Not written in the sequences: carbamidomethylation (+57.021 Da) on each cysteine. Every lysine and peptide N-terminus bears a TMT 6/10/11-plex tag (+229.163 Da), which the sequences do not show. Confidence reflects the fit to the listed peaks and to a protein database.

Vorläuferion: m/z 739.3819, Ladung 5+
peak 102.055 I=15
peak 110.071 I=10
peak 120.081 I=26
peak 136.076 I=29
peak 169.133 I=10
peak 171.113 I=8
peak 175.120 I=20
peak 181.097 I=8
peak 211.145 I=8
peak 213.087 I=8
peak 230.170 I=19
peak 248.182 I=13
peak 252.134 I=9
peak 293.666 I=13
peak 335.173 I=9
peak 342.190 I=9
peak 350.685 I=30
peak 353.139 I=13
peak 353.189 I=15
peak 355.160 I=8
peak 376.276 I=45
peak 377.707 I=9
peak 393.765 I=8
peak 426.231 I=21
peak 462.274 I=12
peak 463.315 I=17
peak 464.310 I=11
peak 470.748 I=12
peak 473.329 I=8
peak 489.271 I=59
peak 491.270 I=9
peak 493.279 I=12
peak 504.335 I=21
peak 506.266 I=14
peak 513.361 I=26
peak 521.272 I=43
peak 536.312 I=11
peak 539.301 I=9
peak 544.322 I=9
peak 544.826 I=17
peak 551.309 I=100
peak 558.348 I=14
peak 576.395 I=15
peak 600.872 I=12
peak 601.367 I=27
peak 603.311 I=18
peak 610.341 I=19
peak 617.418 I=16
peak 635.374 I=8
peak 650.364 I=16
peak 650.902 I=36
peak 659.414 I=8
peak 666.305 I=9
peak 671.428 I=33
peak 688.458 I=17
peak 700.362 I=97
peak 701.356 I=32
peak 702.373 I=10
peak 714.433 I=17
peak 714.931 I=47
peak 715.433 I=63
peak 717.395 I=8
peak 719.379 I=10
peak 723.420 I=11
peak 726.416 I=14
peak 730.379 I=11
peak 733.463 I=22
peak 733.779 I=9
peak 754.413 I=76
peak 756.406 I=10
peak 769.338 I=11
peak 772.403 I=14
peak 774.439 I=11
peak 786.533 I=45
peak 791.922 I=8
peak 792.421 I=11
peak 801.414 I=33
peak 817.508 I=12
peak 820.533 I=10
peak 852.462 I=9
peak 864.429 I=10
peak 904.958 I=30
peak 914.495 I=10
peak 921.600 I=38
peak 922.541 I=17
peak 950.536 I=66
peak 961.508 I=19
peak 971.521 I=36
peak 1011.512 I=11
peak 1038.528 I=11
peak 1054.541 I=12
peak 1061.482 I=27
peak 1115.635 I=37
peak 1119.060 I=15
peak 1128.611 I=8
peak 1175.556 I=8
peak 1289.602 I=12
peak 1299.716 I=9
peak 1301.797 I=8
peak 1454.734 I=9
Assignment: GAMPPAPVPPGTPAPPGPAAM[Oxidation]MPDGTLGLTPPTTER
Confidence: low, 55%
Not ruled out: GAMPPAPVPPGTPAPPGPAAMM[Oxidation]PDGTLGLTPPTTER - very low, 35%
Same sequence; the site is what is uncertain.
Interpreted peaks (first sequence):
ion	m/z
immonium E	102.055
y1	175.120
tag ion	230.170
int(PPG)	252.134
y6++	350.685
int(PPAPV)	462.274
b3	489.271
y4	506.266
int(PPGTPA)	521.272
y5	603.311
y6	700.362
a6	726.416
b6	754.413
y7	801.414
y8	914.495
a8	922.541
b8	950.536
y9	971.521
y14	1454.734

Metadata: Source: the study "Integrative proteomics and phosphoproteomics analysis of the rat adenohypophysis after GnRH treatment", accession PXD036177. In terms of species, the sample is from Rattus norvegicus. Sample conditions: material: adenohypophysis; multiplexed conditions: negative control and GnRH (gonadorelin) treated. Proteins were digested with trypsin. Which instrument and fragmentation? Q Exactive HF and HCD.